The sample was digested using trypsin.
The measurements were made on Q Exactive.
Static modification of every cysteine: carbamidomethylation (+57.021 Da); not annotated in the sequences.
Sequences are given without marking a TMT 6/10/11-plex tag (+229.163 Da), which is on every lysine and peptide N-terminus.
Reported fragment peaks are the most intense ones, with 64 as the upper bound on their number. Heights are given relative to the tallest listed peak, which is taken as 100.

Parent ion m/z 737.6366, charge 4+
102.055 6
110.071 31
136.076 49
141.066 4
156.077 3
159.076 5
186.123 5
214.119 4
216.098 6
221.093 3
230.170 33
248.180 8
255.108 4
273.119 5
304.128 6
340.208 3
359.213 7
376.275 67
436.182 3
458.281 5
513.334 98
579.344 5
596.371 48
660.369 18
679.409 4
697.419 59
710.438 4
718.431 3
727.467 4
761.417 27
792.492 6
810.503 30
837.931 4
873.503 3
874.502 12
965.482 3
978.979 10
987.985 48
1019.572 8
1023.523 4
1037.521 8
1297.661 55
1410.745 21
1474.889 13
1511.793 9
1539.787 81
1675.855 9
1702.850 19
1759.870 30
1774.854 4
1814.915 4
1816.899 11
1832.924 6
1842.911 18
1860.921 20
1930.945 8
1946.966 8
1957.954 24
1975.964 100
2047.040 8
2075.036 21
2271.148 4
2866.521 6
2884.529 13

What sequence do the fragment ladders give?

The neutral mass is 2946.517 Da for the 4+ precursor at m/z 737.6366.

The y series is read from the C-terminus and starts from water plus a proton (19.018):
y1 376.275: +357.257 = K(+229.16)
y2 513.334: +137.059 = H
y3 660.369: +147.035 = M(+15.99)
y4 761.417: +101.048 = T
y5 874.502: +113.085 = L/I
Step from the final y ion to the whole peptide (MH+): 2073.02 = residues not identified by this step

b series from the N-terminal end, starting value H+ (1.007):
b1 359.213: +358.206 = E with the terminal +229.16
b2 458.281: +99.068 = V
b4 727.467: +269.186 = a gap that could be L/I + R
b6 1019.572: +292.105 = a gap that could be E + Y
b8 1297.661: +278.089 = a gap that could be D + Y, or F + M, or M + M(+15.99)
b9 1410.745: +113.084 = L/I
b10 1539.787: +129.042 = E
b11 1702.850: +163.063 = Y
b12 1759.870: +57.020 = G
b13 1860.921: +101.051 = T

Across the two ladders, b 1860.921 to the complement of y 874.502: 213.11 = a gap that could be G + R, or N + V

That gives EV[269.186 Da][292.105 Da][278.089 Da]LEYGT[213.11 Da]LTM(+15.99)HK; these steps do not settle the rest. L stands for leucine or isoleucine, which have the same mass.

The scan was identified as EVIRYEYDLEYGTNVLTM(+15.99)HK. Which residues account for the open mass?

IR accounts for the 269.186 gap (calc. 269.185).
YE accounts for the 292.105 gap (calc. 292.106).
YD accounts for the 278.089 gap (calc. 278.090).
NV accounts for the 213.11 gap (calc. 213.111).
The peptide's calculated mass is 2946.520 Da.

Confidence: 99%
Fragment matches:
E immonium	102.055
H immonium	110.071
Y immonium	136.076
internal GT-H2O	141.066
internal GT	159.076
internal NV-CO	186.123
internal NV	214.119
internal TN	216.098
internal YG	221.093
whole tag	230.170
internal GTN-H2O	255.108
internal GTN	273.119
b1	359.213
y1	376.275
internal YGTN	436.182
b2	458.281
y2	513.334
y3-CH4SO	596.371
y3	660.369
y4-CH4SO	697.419
b4-NH3	710.438
b4	727.467
y4	761.417
y5-CH4SO	810.503
b5-NH3	873.503
y5	874.502
b14-H2O^2	978.979
b14^2	987.985
b6	1019.572
b15^2	1037.521
b8	1297.661
b9	1410.745
a10	1511.793
b10	1539.787
b11	1702.850
b12	1759.870
a13	1832.924
b13-H2O	1842.911
b13	1860.921
b17-NH3	2271.148